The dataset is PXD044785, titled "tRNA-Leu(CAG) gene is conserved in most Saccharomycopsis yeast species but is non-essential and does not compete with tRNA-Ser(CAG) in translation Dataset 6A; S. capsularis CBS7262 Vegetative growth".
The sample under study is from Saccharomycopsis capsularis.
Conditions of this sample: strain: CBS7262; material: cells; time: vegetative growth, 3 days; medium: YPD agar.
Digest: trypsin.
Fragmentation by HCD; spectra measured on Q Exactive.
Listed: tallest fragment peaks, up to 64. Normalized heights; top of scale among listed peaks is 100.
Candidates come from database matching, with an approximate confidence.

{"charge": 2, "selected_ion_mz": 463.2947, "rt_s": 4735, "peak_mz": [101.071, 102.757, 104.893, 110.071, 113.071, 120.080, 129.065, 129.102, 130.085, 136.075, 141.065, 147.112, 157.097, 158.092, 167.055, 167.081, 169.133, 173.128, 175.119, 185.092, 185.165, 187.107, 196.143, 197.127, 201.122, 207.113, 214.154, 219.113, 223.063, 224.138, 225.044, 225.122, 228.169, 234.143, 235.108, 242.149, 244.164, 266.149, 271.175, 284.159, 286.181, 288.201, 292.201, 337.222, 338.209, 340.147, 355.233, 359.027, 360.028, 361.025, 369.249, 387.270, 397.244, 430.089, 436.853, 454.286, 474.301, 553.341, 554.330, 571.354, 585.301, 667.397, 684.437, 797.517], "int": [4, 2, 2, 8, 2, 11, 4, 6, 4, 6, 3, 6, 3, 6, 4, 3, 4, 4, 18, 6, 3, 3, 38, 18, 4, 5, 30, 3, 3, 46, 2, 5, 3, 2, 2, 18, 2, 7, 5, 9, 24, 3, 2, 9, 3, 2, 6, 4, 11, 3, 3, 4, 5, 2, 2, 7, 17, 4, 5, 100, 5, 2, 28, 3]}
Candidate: QLIPSVIR [99%]
Mods: none
Cleavages seen: 7 of 7
Protein: New1 protein (DASC09_042930, A0AAV5QQ97)
Residues: 989-996
Observed mass: 924.575 Da
Stretches of unproven order: none
Fragment ions:
mz,ion
571.354,y5
224.138,b2-H2O
214.154,a2
684.437,y6
286.181,y5 2+
175.119,y1
242.149,b2
474.301,y4
284.159,internal PSV
337.222,b3-H2O
266.149,internal PSV-H2O
454.286,prec-H2O 2+
355.233,b3
185.092,internal PS
158.092,y1-NH3
225.122,b2-NH3
554.330,y5-NH3
271.175,y2-NH3
397.244,internal IPSV
553.341,y5-H2O
101.071,a1
387.270,y3
157.097,internal PS-CO
288.201,y2
797.517,y7
187.107,internal SV
167.081,internal PS-H2O
338.209,b3-NH3